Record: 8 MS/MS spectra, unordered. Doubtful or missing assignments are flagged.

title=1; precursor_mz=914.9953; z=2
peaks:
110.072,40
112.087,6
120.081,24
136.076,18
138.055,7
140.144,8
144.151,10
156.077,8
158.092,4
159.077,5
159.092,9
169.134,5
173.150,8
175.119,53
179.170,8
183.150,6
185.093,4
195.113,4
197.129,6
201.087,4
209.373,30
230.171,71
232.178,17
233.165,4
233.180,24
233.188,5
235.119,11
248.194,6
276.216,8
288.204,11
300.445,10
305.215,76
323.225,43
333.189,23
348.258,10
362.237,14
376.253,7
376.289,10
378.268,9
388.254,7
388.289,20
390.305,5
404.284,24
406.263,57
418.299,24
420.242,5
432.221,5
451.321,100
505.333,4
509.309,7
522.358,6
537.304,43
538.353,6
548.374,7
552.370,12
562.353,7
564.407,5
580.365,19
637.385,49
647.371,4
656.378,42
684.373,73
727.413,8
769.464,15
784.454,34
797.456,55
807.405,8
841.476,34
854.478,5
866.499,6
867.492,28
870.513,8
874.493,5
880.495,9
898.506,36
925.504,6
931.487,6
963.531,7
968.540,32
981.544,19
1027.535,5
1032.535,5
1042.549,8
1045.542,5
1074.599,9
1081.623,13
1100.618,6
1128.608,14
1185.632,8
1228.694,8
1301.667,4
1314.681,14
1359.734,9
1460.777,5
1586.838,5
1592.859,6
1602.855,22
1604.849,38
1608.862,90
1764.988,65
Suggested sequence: [TMTpro]-TMFLTM[Oxidation]FGEK[TMTpro]
How sure: confident
Assigned peaks: 120.081 immonium F | 305.215 tag ion | 378.268 a(1) | 406.263 b(1) | 451.321 y(1) | 509.309 a(2) | 537.304 b(2) | 562.353 y(2)-H2O | 580.365 y(2) | 637.385 y(3) | 656.378 a(3) | 684.373 b(3) | 769.464 a(4) | 784.454 y(4) | 797.456 b(4) | 867.492 y(5)-CH4SO | 870.513 a(5) | 880.495 b(5)-H2O | 898.506 b(5) | 931.487 y(5) | 968.540 y(6)-CH4SO | 981.544 b(6)-CH4SO | 1027.535 b(6)-H2O | 1032.535 y(6) | 1045.542 b(6) | 1081.623 y(7)-CH4SO | 1128.608 b(7)-CH4SO | 1185.632 b(8)-CH4SO | 1228.694 y(8)-CH4SO | 1314.681 b(9)-CH4SO | 1359.734 y(9)-CH4SO

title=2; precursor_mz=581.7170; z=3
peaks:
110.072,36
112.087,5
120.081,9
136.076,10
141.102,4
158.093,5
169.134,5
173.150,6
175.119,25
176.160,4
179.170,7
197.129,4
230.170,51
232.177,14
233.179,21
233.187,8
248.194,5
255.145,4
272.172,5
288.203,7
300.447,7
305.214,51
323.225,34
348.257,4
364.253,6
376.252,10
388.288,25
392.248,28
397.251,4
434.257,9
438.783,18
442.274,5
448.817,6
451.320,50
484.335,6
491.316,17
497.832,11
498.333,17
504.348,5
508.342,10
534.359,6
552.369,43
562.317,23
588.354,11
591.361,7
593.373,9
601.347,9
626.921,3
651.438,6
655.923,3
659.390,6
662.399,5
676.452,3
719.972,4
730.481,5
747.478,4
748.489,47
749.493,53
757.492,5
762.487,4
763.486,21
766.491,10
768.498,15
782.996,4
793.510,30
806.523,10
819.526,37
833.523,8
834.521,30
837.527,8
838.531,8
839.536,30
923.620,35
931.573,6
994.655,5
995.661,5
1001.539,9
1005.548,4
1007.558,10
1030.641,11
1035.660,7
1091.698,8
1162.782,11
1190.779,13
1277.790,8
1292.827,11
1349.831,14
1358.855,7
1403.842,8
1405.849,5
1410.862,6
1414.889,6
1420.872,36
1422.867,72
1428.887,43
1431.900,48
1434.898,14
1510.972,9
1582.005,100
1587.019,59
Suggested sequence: [TMTpro]-SVK[TMTpro]APVTK[TMTpro] picked at isotope +1
How sure: confident
Assigned peaks: 305.214 tag ion | 364.253 a(1) | 392.248 b(1) | 451.320 y(1) | 491.316 b(2) | 497.832 b(4)^2 | 498.333 b(4)^2+i | 534.359 y(2)-H2O | 552.369 y(2) | 651.438 y(3) | 730.481 y(4)-H2O | 748.489 y(4) | 749.493 y(4)+i | 819.526 y(5) | 923.620 b(3) | 994.655 b(4) | 995.661 b(4)+i | 1091.698 b(5) | 1162.782 a(6) | 1190.779 b(6)

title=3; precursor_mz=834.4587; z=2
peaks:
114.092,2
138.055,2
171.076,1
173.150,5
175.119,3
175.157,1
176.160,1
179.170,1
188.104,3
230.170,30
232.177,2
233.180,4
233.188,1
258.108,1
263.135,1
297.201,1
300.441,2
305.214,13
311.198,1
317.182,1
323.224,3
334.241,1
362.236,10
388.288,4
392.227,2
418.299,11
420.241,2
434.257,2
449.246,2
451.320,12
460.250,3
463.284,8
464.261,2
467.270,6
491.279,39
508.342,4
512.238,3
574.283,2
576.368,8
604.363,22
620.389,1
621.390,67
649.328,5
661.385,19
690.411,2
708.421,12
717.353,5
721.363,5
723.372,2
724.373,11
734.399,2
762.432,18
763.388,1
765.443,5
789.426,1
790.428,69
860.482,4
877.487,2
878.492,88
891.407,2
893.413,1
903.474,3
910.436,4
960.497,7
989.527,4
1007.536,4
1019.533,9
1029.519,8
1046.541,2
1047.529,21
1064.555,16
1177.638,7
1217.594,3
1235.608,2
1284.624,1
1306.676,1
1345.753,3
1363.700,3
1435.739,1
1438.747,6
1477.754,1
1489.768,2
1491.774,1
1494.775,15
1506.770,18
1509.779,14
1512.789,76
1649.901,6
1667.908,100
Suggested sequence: [TMTpro]-GEIGEP[Oxidation]GSP[Oxidation]GK[TMTpro]
How sure: probable
Assigned peaks: 171.076 P[Oxidation]G internal | 258.108 P[Oxidation]GS internal | 305.214 tag ion | 334.241 a(1) | 362.236 b(1) | 451.320 y(1) | 463.284 a(2) | 491.279 b(2) | 508.342 y(2) | 576.368 a(3) | 604.363 b(3) | 621.390 y(3) | 661.385 b(4) | 690.411 y(4)-H2O | 708.421 y(4) | 762.432 a(5) | 765.443 y(5) | 790.428 b(5) | 860.482 y(6)-H2O | 878.492 y(6) | 903.474 b(6) | 960.497 b(7) | 989.527 y(7)-H2O | 1007.536 y(7) | 1019.533 a(8) | 1029.519 b(8)-H2O | 1046.541 y(8)-H2O | 1047.529 b(8) | 1064.555 y(8) | 1177.638 y(9) | 1217.594 b(10) | 1306.676 y(10) | 1667.908 parent

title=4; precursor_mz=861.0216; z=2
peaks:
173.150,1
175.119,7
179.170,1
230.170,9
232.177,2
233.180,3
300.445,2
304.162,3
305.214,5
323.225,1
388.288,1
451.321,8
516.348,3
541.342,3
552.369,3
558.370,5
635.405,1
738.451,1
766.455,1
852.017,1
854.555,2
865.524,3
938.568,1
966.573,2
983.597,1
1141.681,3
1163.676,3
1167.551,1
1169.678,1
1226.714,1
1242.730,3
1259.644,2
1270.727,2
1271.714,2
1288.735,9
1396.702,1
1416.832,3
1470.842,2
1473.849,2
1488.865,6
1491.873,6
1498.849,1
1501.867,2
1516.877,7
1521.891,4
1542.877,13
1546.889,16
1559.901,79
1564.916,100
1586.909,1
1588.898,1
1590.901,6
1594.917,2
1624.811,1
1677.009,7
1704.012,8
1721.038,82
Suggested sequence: [TMTpro]-PRPQVTWTK[TMTpro]
How sure: likely
Assigned peaks: 305.214 tag ion | 451.321 y(1) | 541.342 b(2)-NH3 | 552.369 y(2) | 558.370 b(2) | 738.451 y(3) | 766.455 b(4)-NH3 | 852.017 parent-H2O^2 | 865.524 b(5)-NH3 | 938.568 y(5) | 966.573 b(6)-NH3 | 983.597 b(6) | 1141.681 a(7) | 1163.676 y(7) | 1169.678 b(7) | 1242.730 a(8) | 1270.727 b(8) | 1721.038 parent

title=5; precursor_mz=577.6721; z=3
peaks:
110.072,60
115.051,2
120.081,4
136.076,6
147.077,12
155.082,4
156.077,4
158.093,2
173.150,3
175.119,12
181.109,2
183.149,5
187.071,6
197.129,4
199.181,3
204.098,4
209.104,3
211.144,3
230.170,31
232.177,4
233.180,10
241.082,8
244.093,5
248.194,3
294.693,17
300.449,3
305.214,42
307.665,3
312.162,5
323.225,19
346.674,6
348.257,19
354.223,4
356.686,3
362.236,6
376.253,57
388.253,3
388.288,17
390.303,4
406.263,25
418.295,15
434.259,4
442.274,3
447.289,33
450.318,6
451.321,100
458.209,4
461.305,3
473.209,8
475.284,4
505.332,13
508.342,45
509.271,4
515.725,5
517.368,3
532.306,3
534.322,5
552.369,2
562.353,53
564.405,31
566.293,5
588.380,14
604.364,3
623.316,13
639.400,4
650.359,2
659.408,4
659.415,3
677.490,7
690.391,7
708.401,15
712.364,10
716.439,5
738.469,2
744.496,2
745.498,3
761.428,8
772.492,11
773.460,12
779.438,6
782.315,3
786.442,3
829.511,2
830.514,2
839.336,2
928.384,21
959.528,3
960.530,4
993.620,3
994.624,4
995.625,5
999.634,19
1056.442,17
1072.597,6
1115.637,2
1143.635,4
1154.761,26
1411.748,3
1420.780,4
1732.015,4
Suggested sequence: [TMTpro]-TVGPLGEGGAHK[TMTpro]
How sure: confident
Assigned peaks: 110.072 immonium H | 244.093 GEG internal | 294.693 y(2)^2 | 305.214 tag ion | 406.263 b(1) | 451.321 y(1) | 505.332 b(2) | 562.353 b(3) | 588.380 y(2) | 659.408 b(4) | 659.415 y(3) | 716.439 y(4) | 744.496 a(5) | 772.492 b(5) | 773.460 y(5) | 829.511 b(6) | 830.514 b(6)+i | 959.528 y(7) | 1072.597 b(9) | 1115.637 a(10) | 1143.635 b(10)

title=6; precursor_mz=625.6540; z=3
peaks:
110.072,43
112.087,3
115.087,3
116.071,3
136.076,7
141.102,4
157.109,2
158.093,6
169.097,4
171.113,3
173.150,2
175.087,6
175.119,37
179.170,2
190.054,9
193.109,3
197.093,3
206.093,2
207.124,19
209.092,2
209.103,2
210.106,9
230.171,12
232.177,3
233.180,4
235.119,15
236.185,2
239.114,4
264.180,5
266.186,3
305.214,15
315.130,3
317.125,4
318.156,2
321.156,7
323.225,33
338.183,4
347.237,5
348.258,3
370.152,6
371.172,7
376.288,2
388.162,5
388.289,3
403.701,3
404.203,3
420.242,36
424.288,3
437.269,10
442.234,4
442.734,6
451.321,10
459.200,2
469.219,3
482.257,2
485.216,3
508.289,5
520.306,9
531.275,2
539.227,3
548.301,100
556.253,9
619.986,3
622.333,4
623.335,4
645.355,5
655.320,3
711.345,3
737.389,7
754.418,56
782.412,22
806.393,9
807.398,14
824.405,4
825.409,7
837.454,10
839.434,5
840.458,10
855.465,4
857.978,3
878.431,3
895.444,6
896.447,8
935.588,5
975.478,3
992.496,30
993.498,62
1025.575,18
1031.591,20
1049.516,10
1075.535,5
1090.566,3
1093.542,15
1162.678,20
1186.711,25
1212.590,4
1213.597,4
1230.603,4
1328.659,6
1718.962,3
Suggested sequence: [TMTpro]-DQPHTPAW[Oxidation]NAVYR
How sure: probable
Assigned peaks: 110.072 immonium H | 112.087 immonium R-NH3 | 136.076 immonium Y | 157.109 y(1)-H2O | 158.093 y(1)-NH3 | 175.119 y(1) | 305.214 tag ion | 321.156 y(2)-NH3 | 338.183 y(2) | 371.172 PAW[Oxidation] internal | 388.162 AW[Oxidation]N internal | 420.242 b(1) | 442.234 b(5)^2 | 459.200 AW[Oxidation]NA internal | 485.216 PAW[Oxidation]N internal | 508.289 y(4) | 520.306 a(2) | 531.275 b(2)-NH3 | 548.301 b(2) | 556.253 PAW[Oxidation]NA internal | 622.333 y(5) | 645.355 b(3) | 655.320 y(11)-H2O^2 | 711.345 b(10)-NH3^2 | 754.418 a(4) | 782.412 b(4) | 824.405 y(6) | 895.444 y(7) | 975.478 y(8)-NH3 | 992.496 y(8) | 1075.535 y(9)-H2O | 1093.542 y(9) | 1212.590 y(10)-H2O | 1213.597 y(10)-H2O+i | 1230.603 y(10)

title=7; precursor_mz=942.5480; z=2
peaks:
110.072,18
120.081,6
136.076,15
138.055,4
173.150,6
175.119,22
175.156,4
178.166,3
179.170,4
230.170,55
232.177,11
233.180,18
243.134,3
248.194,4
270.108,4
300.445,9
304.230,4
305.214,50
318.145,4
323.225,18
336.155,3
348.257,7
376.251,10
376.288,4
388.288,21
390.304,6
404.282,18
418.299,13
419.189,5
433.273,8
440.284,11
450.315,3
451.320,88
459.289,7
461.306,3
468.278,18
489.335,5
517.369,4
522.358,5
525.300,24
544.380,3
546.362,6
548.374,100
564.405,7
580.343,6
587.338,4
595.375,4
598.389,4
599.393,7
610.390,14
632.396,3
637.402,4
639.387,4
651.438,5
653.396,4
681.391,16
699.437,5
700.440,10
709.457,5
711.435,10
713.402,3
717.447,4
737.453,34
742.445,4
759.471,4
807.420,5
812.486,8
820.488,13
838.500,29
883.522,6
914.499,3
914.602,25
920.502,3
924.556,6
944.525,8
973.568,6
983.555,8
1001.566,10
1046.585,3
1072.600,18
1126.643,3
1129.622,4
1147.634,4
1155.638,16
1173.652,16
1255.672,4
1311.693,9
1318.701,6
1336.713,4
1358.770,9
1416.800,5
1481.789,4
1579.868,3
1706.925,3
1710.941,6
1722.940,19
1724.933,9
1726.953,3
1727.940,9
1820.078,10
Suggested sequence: [TMTpro]-YGLVTYATYPK[TMTpro]
How sure: probable
Assigned peaks: 136.076 immonium Y | 305.214 tag ion | 318.145 TYA-H2O internal | 336.155 TYA internal | 440.284 a(1) | 451.320 y(1) | 468.278 b(1) | 525.300 b(2) | 548.374 y(2) | 610.390 a(3) | 709.457 a(4) | 711.435 y(3) | 737.453 b(4) | 812.486 y(4) | 820.488 b(5)-H2O | 838.500 b(5) | 883.522 y(5) | 973.568 a(6) | 983.555 b(6)-H2O | 1001.566 b(6) | 1046.585 y(6) | 1072.600 b(7) | 1129.622 y(7)-H2O | 1147.634 y(7) | 1155.638 b(8)-H2O | 1173.652 b(8) | 1318.701 b(9)-H2O | 1336.713 b(9) | 1416.800 y(10)

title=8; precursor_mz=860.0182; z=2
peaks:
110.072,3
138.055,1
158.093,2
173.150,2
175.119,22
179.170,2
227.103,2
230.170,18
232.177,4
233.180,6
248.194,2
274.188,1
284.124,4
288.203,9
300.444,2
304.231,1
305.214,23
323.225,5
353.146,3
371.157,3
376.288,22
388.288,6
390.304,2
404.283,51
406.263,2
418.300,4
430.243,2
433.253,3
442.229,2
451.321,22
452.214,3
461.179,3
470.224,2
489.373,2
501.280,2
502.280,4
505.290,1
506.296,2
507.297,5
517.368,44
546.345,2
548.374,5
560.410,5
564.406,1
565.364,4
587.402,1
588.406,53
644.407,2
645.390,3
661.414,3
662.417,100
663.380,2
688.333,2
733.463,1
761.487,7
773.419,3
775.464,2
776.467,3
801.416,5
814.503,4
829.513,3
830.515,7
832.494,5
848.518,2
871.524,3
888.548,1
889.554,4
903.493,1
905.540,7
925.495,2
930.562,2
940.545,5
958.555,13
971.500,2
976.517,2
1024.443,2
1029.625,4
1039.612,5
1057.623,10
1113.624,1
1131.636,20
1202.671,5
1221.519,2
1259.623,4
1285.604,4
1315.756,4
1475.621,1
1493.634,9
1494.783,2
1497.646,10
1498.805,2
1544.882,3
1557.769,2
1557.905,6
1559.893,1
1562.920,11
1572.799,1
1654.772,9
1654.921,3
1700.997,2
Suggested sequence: [TMTpro]-VLAPEGSVPNK[TMTpro]
How sure: confident
Assigned peaks: 227.103 PE internal | 284.124 PEG internal | 305.214 tag ion | 371.157 PEGS internal | 376.288 a(1) | 404.283 b(1) | 451.321 y(1) | 470.224 PEGSV internal | 489.373 a(2) | 517.368 b(2) | 560.410 a(3) | 565.364 y(2) | 588.406 b(3) | 644.407 y(3)-H2O | 645.390 y(3)-NH3 | 662.417 y(3) | 761.487 y(4) | 814.503 b(5) | 830.515 y(5)-H2O | 848.518 y(5) | 871.524 b(6) | 905.540 y(6) | 930.562 a(7) | 940.545 b(7)-H2O | 958.555 b(7) | 1029.625 a(8) | 1039.612 b(8)-H2O | 1057.623 b(8) | 1113.624 y(8)-H2O | 1131.636 y(8) | 1202.671 y(9) | 1315.756 y(10)

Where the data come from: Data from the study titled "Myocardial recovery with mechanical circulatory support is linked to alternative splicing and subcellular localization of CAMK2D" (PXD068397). The sample derives from Homo sapiens. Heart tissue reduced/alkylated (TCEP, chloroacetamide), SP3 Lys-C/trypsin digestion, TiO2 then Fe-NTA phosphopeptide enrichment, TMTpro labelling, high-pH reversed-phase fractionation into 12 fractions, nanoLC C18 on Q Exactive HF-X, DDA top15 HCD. Protease: trypsin. The instrument in this experiment was Q Exactive HF-X. Note that fragments of known charge are reported as if singly charged.